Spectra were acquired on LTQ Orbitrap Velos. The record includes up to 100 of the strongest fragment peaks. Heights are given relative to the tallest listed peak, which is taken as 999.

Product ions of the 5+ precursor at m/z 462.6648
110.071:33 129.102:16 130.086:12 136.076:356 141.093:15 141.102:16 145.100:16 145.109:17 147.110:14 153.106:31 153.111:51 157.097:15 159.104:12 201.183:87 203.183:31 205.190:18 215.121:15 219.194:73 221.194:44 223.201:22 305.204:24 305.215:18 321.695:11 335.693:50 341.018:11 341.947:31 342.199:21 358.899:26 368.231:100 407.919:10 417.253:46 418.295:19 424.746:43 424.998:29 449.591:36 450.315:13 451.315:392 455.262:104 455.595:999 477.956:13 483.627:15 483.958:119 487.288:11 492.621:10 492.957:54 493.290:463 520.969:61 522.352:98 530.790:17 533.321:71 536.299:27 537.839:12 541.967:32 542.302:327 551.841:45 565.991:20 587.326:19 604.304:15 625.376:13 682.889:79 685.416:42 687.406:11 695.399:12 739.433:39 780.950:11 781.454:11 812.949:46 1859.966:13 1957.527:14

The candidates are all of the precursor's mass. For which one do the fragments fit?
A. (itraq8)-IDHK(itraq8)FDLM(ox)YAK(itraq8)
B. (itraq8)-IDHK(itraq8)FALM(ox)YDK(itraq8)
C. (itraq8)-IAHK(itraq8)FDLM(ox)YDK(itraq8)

A - (itraq8)-IDHK(itraq8)FDLM(ox)YAK(itraq8). Counting the matched b and y ions gives 16 for A, 10 for B and 2 for C.

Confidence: 99%
Fragment annotation:
m/z 455.595: b(6)³⁺
m/z 493.290: b(7)³⁺
m/z 451.315: y(1)
m/z 136.076: immonium Y
m/z 542.302: b(8)³⁺
m/z 368.231: b(4)³⁺
m/z 522.352: y(2)
m/z 682.889: b(6)²⁺
m/z 533.321: b(2)
m/z 335.693: b(3)²⁺
m/z 812.949: b(8)²⁺
m/z 417.253: b(5)³⁺
m/z 551.841: b(4)²⁺
m/z 685.416: y(3)
m/z 739.433: b(7)²⁺
m/z 110.071: immonium H
m/z 418.295: b(1)
m/z 305.215: intact tag
m/z 625.376: b(5)²⁺
m/z 695.399: int K(itraq8)FD